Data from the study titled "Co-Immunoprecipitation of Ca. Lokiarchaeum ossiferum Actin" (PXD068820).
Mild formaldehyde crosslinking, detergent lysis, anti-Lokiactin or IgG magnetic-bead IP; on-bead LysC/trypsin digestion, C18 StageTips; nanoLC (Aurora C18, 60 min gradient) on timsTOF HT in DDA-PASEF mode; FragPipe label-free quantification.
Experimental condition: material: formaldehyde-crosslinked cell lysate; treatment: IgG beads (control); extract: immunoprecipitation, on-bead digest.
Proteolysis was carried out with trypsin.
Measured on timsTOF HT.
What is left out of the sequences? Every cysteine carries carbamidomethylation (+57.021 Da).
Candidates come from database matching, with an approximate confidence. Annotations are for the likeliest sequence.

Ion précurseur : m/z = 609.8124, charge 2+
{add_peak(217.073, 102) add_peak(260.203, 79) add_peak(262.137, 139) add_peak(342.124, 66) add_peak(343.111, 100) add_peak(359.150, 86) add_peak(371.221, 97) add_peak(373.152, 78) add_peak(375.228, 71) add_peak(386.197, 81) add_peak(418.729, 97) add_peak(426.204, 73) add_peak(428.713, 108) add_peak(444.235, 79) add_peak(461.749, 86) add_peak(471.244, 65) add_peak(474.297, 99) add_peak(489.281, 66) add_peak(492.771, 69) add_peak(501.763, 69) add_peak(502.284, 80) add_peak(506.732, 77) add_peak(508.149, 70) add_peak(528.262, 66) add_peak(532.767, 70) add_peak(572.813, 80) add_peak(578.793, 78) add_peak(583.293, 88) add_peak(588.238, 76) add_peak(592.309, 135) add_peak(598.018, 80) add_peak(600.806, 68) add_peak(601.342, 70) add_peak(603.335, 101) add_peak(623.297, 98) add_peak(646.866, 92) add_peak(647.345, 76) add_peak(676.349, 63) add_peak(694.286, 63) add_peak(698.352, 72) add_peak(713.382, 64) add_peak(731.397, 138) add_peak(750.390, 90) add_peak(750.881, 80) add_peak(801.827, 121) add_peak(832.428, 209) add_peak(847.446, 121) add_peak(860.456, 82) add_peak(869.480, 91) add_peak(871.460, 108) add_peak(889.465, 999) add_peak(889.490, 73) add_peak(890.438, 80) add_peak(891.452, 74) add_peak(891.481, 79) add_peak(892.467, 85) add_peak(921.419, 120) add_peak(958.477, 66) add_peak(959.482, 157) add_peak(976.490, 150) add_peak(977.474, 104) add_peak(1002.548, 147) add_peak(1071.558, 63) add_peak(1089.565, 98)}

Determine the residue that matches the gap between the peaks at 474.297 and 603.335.
The residue matching the gap of 129.038 is glutamate (E), residue mass 129.043.

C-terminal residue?
That is lysine (K).

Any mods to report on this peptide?
None to report.

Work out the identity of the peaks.
262.14 [y2]; 375.23 [y3]; 474.30 [y4]; 492.77 [y9-18^2]; 600.81 [parent-18^2]; 603.34 [y5]; 713.38 [y6-18]; 731.40 [y6]; 832.43 [y7]; 871.46 [y8-18]; 889.47 [y8]; 1002.55 [y9]

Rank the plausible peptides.
TDIGTQEVLDK (confidence 99%)

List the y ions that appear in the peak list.
y2, y3, y4, y5, y6, y7, y8 and y9.

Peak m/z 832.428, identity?
Ion y7 is the peak at m/z 832.428: the last 7 residues (TQEVLDK), charge 1+.